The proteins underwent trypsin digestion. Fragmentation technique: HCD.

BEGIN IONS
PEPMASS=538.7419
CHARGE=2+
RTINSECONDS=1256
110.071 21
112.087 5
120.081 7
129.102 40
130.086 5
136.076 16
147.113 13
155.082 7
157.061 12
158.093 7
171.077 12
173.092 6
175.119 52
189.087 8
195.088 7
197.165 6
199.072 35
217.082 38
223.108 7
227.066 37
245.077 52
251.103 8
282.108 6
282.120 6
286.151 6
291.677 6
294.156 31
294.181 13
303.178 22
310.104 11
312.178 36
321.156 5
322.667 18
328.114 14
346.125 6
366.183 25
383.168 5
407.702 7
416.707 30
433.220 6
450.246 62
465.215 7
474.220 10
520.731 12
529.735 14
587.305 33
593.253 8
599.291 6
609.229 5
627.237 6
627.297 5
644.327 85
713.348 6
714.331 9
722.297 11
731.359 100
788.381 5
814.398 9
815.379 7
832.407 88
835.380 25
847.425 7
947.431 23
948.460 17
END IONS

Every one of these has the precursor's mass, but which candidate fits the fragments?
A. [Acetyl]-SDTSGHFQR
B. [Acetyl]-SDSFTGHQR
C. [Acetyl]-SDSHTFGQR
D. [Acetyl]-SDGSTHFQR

Choice A ([Acetyl]-SDTSGHFQR). Looking at matched b and y ions, we get 16 for A, 7 for B, 7 for C and 11 for D.

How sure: almost certain
Marked peaks: imm. H at 110.071, imm. R-NH3 at 112.087, imm. F at 120.081, y1-NH3 at 158.093, int. TS-H2O at 171.077, y1 at 175.119, int. TS at 189.087, int. GH at 195.088, a2 at 217.082, b2-H2O at 227.066, b2 at 245.077, int. SGH at 282.120, y2-NH3 at 286.151, y4^2+ at 294.156, y2 at 303.178, y5^2+ at 322.667, b3-H2O at 328.114, b3 at 346.125, y6^2+ at 366.183, int. TSGH at 383.168, y7-H2O^2+ at 407.702, y7^2+ at 416.707, y3-NH3 at 433.220, y3 at 450.246, y8-H2O^2+ at 465.215, y8^2+ at 474.220, precursor-H2O^2+ at 529.735, y4 at 587.305, b6-H2O at 609.229, b6 at 627.237, y5-NH3 at 627.297, y5 at 644.327, y6-H2O at 713.348, y6-NH3 at 714.331, y6 at 731.359, y7-H2O at 814.398, y7-NH3 at 815.379, y7 at 832.407, y8 at 947.431